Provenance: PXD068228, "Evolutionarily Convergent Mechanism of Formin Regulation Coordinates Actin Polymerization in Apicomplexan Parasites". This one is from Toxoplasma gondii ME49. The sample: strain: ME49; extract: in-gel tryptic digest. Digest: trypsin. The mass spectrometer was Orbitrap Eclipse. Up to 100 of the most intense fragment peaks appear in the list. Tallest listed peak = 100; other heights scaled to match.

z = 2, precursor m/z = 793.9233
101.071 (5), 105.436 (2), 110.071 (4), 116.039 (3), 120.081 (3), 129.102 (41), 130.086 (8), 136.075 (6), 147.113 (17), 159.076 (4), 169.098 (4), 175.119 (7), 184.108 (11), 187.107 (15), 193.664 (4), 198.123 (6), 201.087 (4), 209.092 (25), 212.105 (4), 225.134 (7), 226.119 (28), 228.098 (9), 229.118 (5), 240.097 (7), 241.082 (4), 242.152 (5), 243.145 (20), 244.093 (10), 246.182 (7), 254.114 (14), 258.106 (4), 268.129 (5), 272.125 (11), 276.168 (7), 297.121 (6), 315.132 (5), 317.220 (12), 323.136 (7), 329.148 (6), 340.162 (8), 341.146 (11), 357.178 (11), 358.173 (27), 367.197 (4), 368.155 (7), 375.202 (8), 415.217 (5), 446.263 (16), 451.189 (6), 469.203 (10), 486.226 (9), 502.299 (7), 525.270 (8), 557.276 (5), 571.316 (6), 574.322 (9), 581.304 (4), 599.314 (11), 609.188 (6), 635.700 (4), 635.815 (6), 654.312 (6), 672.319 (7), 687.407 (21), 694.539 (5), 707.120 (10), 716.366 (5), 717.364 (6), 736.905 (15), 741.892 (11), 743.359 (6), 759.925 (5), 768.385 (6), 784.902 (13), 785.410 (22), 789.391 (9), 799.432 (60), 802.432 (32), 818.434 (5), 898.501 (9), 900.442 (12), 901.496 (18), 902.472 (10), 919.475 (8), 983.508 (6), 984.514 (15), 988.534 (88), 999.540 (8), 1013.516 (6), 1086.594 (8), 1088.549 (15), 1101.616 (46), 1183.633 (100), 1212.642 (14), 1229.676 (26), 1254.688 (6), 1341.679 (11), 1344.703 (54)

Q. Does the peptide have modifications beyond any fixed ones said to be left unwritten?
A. None to report.

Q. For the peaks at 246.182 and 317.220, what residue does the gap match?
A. The step is 71.038; alanine (A) has residue mass 71.037 and matches it.

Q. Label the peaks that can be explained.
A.
147.11,y1 +K
246.18,y2 +V
317.22,y3 +A
446.26,y4 +E
574.32,y5 +Q
687.41,y6 +L
802.43,y7 +D
901.50,y8 +V
988.53,y9 +S
1101.62,y10 +L
1229.68,y11 +Q
1344.70,y12 +D
736.91,y13++ +K
243.15,b2 +NK
358.17,b3 +D
486.23,b4 +Q
599.31,b5 +L
785.41,b7 +SV
900.44,b8 +D
1013.52,b9 +L
635.82,b11++ +QE
1341.68,b12 +A
129.10,y1-H2O
130.09,y1-NH3
1212.64,y11-NH3
225.13,b2-H2O
226.12,b2-NH3
340.16,b3-H2O
341.15,b3-NH3
469.20,b4-NH3
581.30,b5-H2O
768.39,b7-NH3
169.10,internal SV-H2O
187.11,internal SV
201.09,internal EA
229.12,internal DL
242.15,internal QL
244.09,internal DQ
329.15,internal QEA
357.18,internal DQL
415.22,internal LSVD
101.07,immonium Q

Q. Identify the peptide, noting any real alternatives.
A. NKDQLSVDLQEAVK, 99%

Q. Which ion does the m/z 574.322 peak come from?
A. Assignment for m/z 574.322: y5, i.e. the last 5 residues (QEAVK), charge 1+.

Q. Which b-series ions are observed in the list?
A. b2, b3, b4, b5, b7, b8, b9, b11 and b12.